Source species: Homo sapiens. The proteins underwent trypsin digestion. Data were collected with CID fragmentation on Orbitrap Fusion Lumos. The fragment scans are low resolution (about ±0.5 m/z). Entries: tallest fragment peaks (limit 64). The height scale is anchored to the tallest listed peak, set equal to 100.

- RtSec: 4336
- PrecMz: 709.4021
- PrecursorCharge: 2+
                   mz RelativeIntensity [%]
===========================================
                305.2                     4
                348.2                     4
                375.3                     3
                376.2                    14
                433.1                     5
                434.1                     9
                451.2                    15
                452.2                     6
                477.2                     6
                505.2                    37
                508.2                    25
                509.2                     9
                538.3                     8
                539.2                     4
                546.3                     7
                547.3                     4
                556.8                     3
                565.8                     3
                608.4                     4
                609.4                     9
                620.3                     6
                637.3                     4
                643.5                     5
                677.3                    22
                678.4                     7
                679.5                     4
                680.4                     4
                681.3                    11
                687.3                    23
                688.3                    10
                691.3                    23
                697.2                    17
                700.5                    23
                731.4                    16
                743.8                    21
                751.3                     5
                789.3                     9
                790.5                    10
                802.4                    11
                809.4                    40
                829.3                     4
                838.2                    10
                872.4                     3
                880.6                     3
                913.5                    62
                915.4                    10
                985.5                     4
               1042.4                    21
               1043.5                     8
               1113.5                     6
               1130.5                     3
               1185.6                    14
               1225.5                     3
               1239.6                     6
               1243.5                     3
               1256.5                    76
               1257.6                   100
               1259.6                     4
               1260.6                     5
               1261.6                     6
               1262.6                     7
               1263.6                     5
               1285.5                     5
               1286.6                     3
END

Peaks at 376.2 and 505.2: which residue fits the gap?
The gap is 129.0, which matches glutamate (E), residue mass 129.0.

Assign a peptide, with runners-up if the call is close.
[+304.2071]-AEPEALQSLR (0.99)

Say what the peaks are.
348.2 [a1], 376.2 [b1], 477.2 [a2], 505.2 [b2], 687.3 [y6], 688.3 [y6 iso1], 700.5 [precursor-H2O^2], 731.4 [b4], 802.4 [b5], 913.5 [y8], 915.4 [b6], 1042.4 [y9], 1043.5 [b7], 1113.5 [b8-NH3], 1130.5 [b8]